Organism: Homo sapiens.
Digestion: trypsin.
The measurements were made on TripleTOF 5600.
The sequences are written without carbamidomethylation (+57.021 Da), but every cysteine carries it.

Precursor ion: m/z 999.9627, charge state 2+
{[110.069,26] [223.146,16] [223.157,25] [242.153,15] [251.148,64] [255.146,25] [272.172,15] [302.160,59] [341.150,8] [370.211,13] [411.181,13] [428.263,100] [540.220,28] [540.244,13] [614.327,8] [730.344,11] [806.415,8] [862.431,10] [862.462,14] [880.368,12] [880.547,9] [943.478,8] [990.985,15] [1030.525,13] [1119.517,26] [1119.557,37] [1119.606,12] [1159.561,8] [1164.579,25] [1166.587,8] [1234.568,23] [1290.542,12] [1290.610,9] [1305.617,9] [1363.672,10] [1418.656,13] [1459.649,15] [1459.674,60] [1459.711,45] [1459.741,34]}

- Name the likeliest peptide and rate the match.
  * HLCEPGADGAETFADGVPR | 99%

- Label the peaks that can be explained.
  Imm-H = 110.07; a2 = 223.16; b2 = 251.15; y2-NH3 = 255.15; y2 = 272.17; b3 = 411.18; y4 = 428.26; b4 = 540.22; y6 = 614.33; y15^2 = 730.34; y8 = 862.43; b8 = 880.37; y11 = 1119.56; y12 = 1234.57; y13 = 1305.62; y15 = 1459.67

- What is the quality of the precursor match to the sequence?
  Calculated m/z 999.9523 implies an error of +10.4 ppm.

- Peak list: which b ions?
  b2, b3, b4 and b8.